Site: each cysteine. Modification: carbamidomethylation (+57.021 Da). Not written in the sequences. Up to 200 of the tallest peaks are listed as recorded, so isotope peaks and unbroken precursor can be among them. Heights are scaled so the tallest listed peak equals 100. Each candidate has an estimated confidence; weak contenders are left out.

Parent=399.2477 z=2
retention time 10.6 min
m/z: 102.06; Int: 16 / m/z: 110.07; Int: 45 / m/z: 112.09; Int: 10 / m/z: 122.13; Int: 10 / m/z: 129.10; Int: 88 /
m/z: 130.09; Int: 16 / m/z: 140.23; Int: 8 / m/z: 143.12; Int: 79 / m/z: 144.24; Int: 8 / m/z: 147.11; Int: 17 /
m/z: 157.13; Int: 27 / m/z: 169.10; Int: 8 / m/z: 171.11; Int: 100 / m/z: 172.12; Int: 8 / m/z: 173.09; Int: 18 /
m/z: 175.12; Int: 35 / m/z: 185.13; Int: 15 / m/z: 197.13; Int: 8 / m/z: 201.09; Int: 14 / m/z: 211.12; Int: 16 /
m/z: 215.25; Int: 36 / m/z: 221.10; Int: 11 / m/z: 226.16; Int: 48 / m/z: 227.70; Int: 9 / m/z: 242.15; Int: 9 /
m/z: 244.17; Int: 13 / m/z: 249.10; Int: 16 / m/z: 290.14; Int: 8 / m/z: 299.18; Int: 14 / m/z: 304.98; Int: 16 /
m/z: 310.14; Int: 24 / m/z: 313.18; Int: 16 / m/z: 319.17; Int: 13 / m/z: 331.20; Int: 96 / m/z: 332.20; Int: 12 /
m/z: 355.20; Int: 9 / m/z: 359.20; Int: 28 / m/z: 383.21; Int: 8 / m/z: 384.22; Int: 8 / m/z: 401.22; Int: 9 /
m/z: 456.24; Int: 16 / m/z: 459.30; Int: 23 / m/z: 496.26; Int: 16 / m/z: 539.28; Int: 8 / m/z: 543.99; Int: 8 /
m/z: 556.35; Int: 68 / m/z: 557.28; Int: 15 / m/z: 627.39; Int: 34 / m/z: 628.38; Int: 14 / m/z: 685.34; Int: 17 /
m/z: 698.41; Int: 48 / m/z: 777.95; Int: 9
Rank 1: VAAPKPSK
Confidence in the match: 0.99
Monoisotopic mass: 796.4807 Da | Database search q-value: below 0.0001 | Species: Mycobacterium tuberculosis | Neutral mass: 796.481 Da
Interpreted peaks: b2 = 171.11; y3 = 331.20; y1-H2O = 129.10; a2 = 143.12; y5 = 556.35; internal-PK = 226.16; y7 = 698.41; y6 = 627.39; y4 = 459.30; y1 = 147.11; y1-NH3 = 130.09; y3-H2O = 313.18; b3 = 242.15; internal-AP = 169.10; b2 iso1 = 172.12

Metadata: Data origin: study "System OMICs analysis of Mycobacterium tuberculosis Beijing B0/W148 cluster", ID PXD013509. Sample organism: Mycobacterium tuberculosis. Conditions of this sample: material: cells; medium: Middlebrook 7H9 with OADC; extract: whole-cell lysate, in-gel trypsin digest. Proteolysis: trypsin. Which instrument? Q Exactive.